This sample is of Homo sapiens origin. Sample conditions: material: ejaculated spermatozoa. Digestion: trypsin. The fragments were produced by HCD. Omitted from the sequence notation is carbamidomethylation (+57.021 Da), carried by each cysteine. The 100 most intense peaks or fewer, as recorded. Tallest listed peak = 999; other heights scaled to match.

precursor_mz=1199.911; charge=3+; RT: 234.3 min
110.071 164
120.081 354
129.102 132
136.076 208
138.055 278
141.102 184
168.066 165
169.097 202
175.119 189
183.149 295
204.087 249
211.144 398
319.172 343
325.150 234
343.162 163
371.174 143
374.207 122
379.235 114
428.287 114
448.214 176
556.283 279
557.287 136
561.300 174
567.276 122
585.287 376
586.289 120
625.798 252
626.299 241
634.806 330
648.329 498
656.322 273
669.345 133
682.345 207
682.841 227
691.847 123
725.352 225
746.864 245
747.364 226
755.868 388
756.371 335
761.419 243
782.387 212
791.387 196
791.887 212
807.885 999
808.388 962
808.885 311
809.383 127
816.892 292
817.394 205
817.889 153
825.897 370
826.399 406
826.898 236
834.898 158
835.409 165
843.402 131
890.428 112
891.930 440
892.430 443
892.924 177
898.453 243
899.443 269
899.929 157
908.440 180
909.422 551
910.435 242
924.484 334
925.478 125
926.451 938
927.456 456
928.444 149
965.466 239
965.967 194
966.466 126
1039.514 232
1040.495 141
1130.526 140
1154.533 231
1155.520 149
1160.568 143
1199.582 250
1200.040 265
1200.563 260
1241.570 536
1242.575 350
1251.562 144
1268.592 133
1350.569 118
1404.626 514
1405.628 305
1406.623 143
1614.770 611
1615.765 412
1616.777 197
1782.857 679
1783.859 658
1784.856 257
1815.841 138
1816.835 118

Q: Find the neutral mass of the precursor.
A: M = (m/z − 1.00728) × 3 = 3596.711 Da.

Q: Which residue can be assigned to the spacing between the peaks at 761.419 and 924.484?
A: That is a gap of 163.065, so it matches tyrosine (Y) (residue mass 163.063).

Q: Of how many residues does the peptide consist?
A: It has 33 residues.

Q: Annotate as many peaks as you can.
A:
175.12  y1 +R
319.17  y3 +GS
448.21  y4 +E
561.30  y5 +L
648.33  y6 +S
761.42  y7 +L
924.48  y8 +Y
1039.51  y9 +D
1154.53  y10 +D
1241.57  y11 +S
1404.63  y12 +Y
1614.77  y14 +PL
807.89  y14 2+
843.40  y15 2+ +A
1782.86  y16 +P
891.93  y16 2+
965.47  y17 2+ +F
556.28  b5
926.45  b8 +PCI
1268.59  b12
634.81  b12 2+
755.87  b14 2+ +LE
791.39  b15 2+ +A
834.90  b16 2+ +S
908.44  b17 2+ +F
909.42  b8-NH3
1251.56  b12-NH3
625.80  b12-H2O 2+
682.35  b13-H2O 2+
682.84  b13-NH3 2+
746.86  b14-H2O 2+
782.39  b15-H2O 2+
825.90  b16-H2O 2+
899.44  b17-H2O 2+
899.93  b17-NH3 2+
898.45  a8
141.10  internal PA-CO
169.10  internal PA
183.15  internal IP-CO
211.14  internal IP
343.16  internal PSGT
371.17  internal PCI
374.21  internal PLY
379.24  internal PAPL
585.29  internal PSGTLE
120.08  imm F
136.08  imm Y
557.29  b5 13C
586.29  internal PSGTLE 13C
626.30  b12-H2O 2+ 13C
747.36  b14-H2O 2+ 13C
756.37  b14 2+ 13C
791.89  b15 2+ 13C
808.39  y14 2+ 13C
808.89  y14 2+ 13C2
809.38  y14 2+ 13C3
826.40  b16-H2O 2+ 13C
826.90  b16-H2O 2+ 13C2
892.43  y16 2+ 13C
892.92  y16 2+ 13C2
927.46  b8 13C
965.97  y17 2+ 13C
966.47  y17 2+ 13C2
1242.58  y11 13C
1405.63  y12 13C
1406.62  y12 13C2
1615.77  y14 13C
1616.78  y14 13C2
1783.86  y16 13C
1784.86  y16 13C2

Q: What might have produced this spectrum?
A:
- QEAARPCIPSGTLEASFPAPLYSDDYLSLEGSR: 0.99

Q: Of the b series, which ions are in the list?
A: b5, b8, b12, b14, b15, b16 and b17.

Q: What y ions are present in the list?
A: y1, y3, y4, y5, y6, y7, y8, y9, y10, y11, y12, y14, y15, y16 and y17.

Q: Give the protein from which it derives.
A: Tektin bundle-interacting protein 1 (TEKTIP1, A6NCJ1), residues 6 to 38.